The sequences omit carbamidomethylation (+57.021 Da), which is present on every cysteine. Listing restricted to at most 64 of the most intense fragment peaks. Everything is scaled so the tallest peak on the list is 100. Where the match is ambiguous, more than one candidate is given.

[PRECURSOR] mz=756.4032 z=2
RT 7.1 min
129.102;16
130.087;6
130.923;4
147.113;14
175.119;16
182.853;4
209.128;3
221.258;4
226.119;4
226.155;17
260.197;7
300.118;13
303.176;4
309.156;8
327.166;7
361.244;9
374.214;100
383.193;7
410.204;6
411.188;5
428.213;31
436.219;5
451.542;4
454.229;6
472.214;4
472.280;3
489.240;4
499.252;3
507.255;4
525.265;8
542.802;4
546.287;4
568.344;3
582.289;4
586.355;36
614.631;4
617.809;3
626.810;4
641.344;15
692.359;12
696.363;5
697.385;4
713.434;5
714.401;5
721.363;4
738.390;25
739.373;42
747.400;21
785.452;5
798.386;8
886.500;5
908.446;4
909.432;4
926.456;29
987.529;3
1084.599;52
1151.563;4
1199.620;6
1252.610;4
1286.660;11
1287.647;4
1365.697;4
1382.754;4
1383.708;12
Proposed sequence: KPSDPTTAQPQTLK 99%
Mods: none
Explained intensity: 57%
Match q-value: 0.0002
Neutral mass: 1510.792 Da
Termini: one end was not made by the enzyme
Fragment ions:
mz,ion
147.11,y1
260.20,y2
361.24,y3
586.36,y5
785.45,y7
886.50,y8
1084.60,y10
542.80,y10 2+
1199.62,y11
1286.66,y12
1383.71,y13
692.36,y13 2+
226.16,b2
428.21,b4
525.27,b5
926.46,b9
1151.56,b11
1252.61,b12
626.81,b12 2+
1365.70,b13
129.10,y1-H2O
130.09,y1-NH3
472.28,y4-NH3
568.34,y5-H2O
697.39,y6-NH3
209.13,b2-NH3
410.20,b4-H2O
411.19,b4-NH3
507.26,b5-H2O
908.45,b9-H2O
909.43,b9-NH3
617.81,b12-H2O 2+
747.40,precursor-H2O 2+
226.12,internal QP
300.12,internal PSD
309.16,internal PQT-H2O
327.17,internal PQT
499.25,internal PTTAQ

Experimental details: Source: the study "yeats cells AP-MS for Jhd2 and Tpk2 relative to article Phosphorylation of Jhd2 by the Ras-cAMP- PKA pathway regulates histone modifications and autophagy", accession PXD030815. The biological source of the sample is Saccharomyces cerevisiae. Experimental condition: material: affinity-purified protein complexes from cell lysate; medium: YPD rich medium; time: grown to OD600 1.0; extract: anti-FLAG or IgG bead affinity purification, on-bead trypsin digest. The protein sample was treated with trypsin for digestion. These are HCD spectra acquired on Q Exactive HF.